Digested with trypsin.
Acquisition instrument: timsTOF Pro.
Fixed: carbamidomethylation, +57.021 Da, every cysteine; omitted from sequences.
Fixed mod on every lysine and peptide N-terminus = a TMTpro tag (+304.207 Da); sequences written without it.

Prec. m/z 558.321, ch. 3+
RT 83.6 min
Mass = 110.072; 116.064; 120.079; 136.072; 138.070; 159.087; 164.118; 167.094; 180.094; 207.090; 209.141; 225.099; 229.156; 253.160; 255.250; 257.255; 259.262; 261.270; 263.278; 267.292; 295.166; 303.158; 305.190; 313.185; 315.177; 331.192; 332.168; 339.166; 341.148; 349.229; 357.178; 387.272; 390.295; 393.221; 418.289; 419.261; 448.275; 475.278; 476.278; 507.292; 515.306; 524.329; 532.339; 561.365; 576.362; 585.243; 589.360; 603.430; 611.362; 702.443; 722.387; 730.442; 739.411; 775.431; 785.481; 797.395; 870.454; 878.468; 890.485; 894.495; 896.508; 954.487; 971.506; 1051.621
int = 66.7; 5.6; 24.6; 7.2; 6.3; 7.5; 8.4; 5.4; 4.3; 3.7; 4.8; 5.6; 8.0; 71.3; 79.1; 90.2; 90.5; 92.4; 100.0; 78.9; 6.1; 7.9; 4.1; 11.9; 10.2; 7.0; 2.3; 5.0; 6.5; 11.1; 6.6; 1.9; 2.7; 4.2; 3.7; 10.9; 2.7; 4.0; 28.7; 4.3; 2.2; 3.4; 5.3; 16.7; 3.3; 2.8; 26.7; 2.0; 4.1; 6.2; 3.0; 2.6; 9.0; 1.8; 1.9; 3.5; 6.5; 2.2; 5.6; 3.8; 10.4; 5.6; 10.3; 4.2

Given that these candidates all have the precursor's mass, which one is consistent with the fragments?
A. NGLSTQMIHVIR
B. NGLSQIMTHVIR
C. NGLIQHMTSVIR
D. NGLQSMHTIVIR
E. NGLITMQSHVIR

NGLITMQSHVIR (E). A count of matched b and y ions gives 6 for A, 5 for B, 6 for C, 4 for D and 10 for E.

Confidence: near certain
Matched peaks:
110.072,imm. H
387.272,y3
419.261,b1
448.275,a2
476.278,b2
524.329,y4
561.365,a3
589.360,b3
611.362,y5
702.443,b4
722.387,y6-17
739.411,y6
785.481,b5-18
870.454,y7
954.487,y8-17
971.506,y8